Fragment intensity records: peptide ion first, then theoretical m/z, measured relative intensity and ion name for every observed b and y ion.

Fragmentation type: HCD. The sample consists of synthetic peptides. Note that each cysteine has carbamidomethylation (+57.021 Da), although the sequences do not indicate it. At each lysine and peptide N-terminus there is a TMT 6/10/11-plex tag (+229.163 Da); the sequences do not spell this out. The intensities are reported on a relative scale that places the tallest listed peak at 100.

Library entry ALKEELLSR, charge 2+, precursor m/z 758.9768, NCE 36
[
- 175.119 100% [y1+]
- 262.151 21% [y2+]
- 301.207 48% [b1+]
- 375.235 13% [y3+]
- 414.291 22% [b2+]
- 450.800 10% [b4++]
- 488.319 80% [y4+]
- 515.321 61% [b5++]
- 552.335 11% [y7++]
- 571.863 69% [b6++]
- 608.877 29% [y8++]
- 617.362 61% [y5+]
- 628.405 71% [b7++]
- 671.921 52% [b8++]
- 746.404 18% [y6+]
- 771.549 24% [b3+]
- 900.592 45% [b4+]
- 1029.635 68% [b5+]
- 1103.662 23% [y7+]
- 1142.719 28% [b6+]
- 1216.746 39% [y8+]
- 1255.803 26% [b7+]
- 1342.835 77% [b8+]
]

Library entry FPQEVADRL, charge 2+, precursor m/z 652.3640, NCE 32
[
- 132.102 1% [y1+]
- 288.203 61% [y2+]
- 377.239 100% [b1+]
- 403.230 2% [y3+]
- 464.248 10% [y8++]
- 474.267 4% [y4+]
- 573.336 20% [y5+]
- 586.817 25% [b8++]
- 602.350 9% [b3+]
- 702.378 5% [y6+]
- 731.393 30% [b4+]
- 830.461 15% [b5+]
- 901.498 7% [b6+]
- 927.489 87% [y8+]
- 1016.525 30% [b7+]
]

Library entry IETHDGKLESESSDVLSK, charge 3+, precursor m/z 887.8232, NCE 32
[
- 343.254 31% [b1+]
- 376.276 54% [y1+]
- 463.308 30% [y2+]
- 472.297 29% [b2+]
- 573.345 14% [b3+]
- 576.392 22% [y3+]
- 620.359 27% [b7++]
- 675.460 35% [y4+]
- 676.901 20% [b8++]
- 710.403 8% [b4+]
- 741.422 44% [b9++]
- 784.938 13% [b10++]
- 790.487 10% [y5+]
- 825.430 88% [b5+]
- 849.459 26% [b11++]
- 877.519 14% [y6+]
- 892.975 11% [b12++]
- 919.020 100% [y13++]
- 936.491 10% [b13++]
- 964.551 24% [y7+]
- 976.533 11% [y14++]
- 994.005 60% [b14++]
- 1043.539 19% [b15++]
- 1045.062 18% [y15++]
- 1093.594 11% [y8+]
- 1095.586 29% [y16++]
- 1100.081 17% [b16++]
- 1143.597 13% [b17++]
- 1160.108 25% [y17++]
- 1180.626 23% [y9+]
- 1309.668 14% [y10+]
- 1422.753 10% [y11+]
]

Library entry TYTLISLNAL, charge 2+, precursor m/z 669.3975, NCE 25
[
- 132.102 10% [y1+]
- 203.139 13% [y2+]
- 317.182 23% [y3+]
- 708.413 48% [b4+]
- 821.497 100% [b5+]
- 908.529 58% [b6+]
- 1021.613 20% [b7+]
- 1135.656 17% [b8+]
]

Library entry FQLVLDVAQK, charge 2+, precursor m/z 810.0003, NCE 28
[
- 376.276 75% [y1+]
- 377.239 55% [b1+]
- 504.334 36% [y2+]
- 505.297 49% [b2+]
- 575.371 42% [y3+]
- 618.381 53% [b3+]
- 674.440 100% [y4+]
- 717.450 73% [b4+]
- 789.467 48% [y5+]
- 830.534 40% [b5+]
- 902.551 47% [y6+]
- 945.561 70% [b6+]
- 1044.629 16% [b7+]
- 1114.703 19% [y8+]
- 1115.666 19% [b8+]
- 1242.762 17% [y9+]
- 1243.725 14% [b9+]
]

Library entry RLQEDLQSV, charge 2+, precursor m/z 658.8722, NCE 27
[
- 118.086 3% [y1+]
- 205.118 20% [y2+]
- 333.177 6% [y3+]
- 378.732 4% [b4++]
- 386.271 3% [b1+]
- 436.245 89% [b5++]
- 446.261 5% [y4+]
- 492.787 9% [b6++]
- 556.817 100% [b7++]
- 600.333 62% [b8++]
- 871.484 12% [b5+]
- 984.568 11% [b6+]
- 1112.626 12% [b7+]
]

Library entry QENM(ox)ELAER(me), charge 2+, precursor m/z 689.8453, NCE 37
[
- 189.135 100% [y1+]
- 318.177 4% [y2+]
- 358.229 35% [b1+]
- 389.214 6% [y3+]
- 487.271 28% [b2+]
- 502.298 26% [y4+]
- 601.314 22% [b3+]
- 631.341 12% [y5+]
- 748.350 5% [b4+]
- 877.392 16% [b5+]
- 892.419 2% [y7+]
- 990.476 6% [b6+]
- 1021.462 4% [y8+]
- 1061.513 5% [b7+]
- 1190.556 6% [b8+]
]